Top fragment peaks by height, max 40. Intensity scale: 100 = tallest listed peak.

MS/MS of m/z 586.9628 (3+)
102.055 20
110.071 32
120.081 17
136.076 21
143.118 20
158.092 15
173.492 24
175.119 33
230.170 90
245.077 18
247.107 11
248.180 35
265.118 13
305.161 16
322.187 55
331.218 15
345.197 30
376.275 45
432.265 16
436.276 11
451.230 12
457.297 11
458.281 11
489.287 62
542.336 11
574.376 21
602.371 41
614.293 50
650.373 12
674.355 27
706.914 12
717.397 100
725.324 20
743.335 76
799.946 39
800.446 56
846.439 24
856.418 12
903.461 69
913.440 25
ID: [TMT6plex]-TTGLDEGIEYEFR
P(correct): 0.99
Modifications: a TMT 6/10/11-plex tag on the N-terminus | Bond coverage: 12 of 12 | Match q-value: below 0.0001 | Measured neutral mass: 1757.867 Da | Order not shown by the fragments: none
Matched peaks:
102.055 20 immonium E
110.071 32 ?
120.081 17 immonium F
136.076 21 immonium Y
143.118 20 ?
158.092 15 y1-17
173.492 24 ?
175.119 33 y1
230.170 90 whole tag
245.077 18 internal-DE
247.107 11 ?
248.180 35 ?
265.118 13 ?
305.161 16 y2-17
322.187 55 y2
331.218 15 b1
345.197 30 ?
376.275 45 ?
432.265 16 b2
436.276 11 ?
451.230 12 y3
457.297 11 ?
458.281 11 ?
489.287 62 b3
542.336 11 ?
574.376 21 a4
602.371 41 b4
614.293 50 y4
650.373 12 ?
674.355 27 ?
706.914 12 ?
717.397 100 b5
725.324 20 y5-18
743.335 76 y5
799.946 39 ?
800.446 56 ?
846.439 24 b6
856.418 12 y6
903.461 69 b7
913.440 25 y7

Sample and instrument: Taxon: Sus scrofa domesticus. Recorded for this sample: strain: Large White; material: myocardial tissue. The peptides come from proteins digested with trypsin. Which instrument and fragmentation? Orbitrap Fusion and HCD.